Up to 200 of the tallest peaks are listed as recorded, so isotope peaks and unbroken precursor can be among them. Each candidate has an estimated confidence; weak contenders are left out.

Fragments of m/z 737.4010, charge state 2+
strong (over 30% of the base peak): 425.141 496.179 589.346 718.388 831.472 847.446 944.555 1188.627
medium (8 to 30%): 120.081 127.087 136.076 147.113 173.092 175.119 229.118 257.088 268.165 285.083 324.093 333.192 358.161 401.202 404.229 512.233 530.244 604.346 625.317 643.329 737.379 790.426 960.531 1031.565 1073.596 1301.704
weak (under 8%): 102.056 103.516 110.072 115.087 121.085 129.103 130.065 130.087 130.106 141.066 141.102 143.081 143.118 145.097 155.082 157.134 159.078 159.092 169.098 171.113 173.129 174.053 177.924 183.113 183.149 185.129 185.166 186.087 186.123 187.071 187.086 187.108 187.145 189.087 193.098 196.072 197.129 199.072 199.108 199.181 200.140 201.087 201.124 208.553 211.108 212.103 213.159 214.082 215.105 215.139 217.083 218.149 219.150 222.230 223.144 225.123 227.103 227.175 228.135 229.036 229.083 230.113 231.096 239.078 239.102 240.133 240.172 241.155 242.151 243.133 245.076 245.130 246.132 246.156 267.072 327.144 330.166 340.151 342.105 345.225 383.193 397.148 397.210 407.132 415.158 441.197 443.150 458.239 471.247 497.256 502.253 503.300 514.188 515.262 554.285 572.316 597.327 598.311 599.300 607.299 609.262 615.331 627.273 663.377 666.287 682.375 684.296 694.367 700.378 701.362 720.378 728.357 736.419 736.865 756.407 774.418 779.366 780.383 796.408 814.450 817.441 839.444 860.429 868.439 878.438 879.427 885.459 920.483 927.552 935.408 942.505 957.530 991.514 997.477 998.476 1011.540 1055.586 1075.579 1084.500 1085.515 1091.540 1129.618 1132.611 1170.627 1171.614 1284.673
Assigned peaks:
175.119  y1 +R
246.156  y2 +A
345.225  y3 +V
589.346  y5 +PF
718.388  y6 +E
831.472  y7 +I
944.555  y8 +L
1073.596  y9 +E
1188.627  y10 +D
1301.704  y11 +L
173.092  b2 +AT
401.202  b4 +LD
530.244  b5 +E
643.329  b6 +L
756.407  b7 +I
885.459  b8 +E
572.316  y5-NH3
700.378  y6-H2O
701.362  y6-NH3
814.450  y7-NH3
1055.586  y9-H2O
1284.673  y11-NH3
155.082  b2-H2O
268.165  b3-H2O
383.193  b4-H2O
512.233  b5-H2O
625.317  b6-H2O
145.097  a2
502.253  a5
615.331  a6
143.118  internal VA-CO
171.113  internal VA
187.145  internal TL-CO
197.129  internal TL-H2O
199.108  internal EP-CO
199.181  internal LI-CO
201.124  internal LD-CO
215.139  internal TL
217.083  internal DE-CO
225.123  internal EL-H2O
227.103  internal EP
227.175  internal LI
229.118  internal LD
243.133  internal EL
245.076  internal DE
245.130  internal PF
330.166  internal TLD
340.151  internal LDE-H2O
358.161  internal LDE
471.247  internal LDEL
102.056  immonium E
120.081  immonium F
121.085  immonium F 13C
246.132  internal PF 13C
Candidate: ATLDELIEPFVAR [99%]
Modified residues: none | Molecular formula: C67H108N16O21 | Error: -0.0 ppm | Explained intensity: 55% | Cleavages seen: 10 of 12 | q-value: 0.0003 | Stretches of unproven order: A1-T2, P9-F10

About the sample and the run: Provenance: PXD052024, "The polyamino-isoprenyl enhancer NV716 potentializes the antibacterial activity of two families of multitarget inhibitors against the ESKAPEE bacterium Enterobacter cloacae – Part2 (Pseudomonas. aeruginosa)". The sample was prepared from Pseudomonas aeruginosa BWHPSA046. Conditions of this sample: strain: PAO1; material: total cell lysate; extract: streptavidin enrichment of desthiobiotin-clicked proteins. Digested with trypsin. Measured on Q Exactive Plus. Charge deconvolution was applied to those fragments whose charge was readable.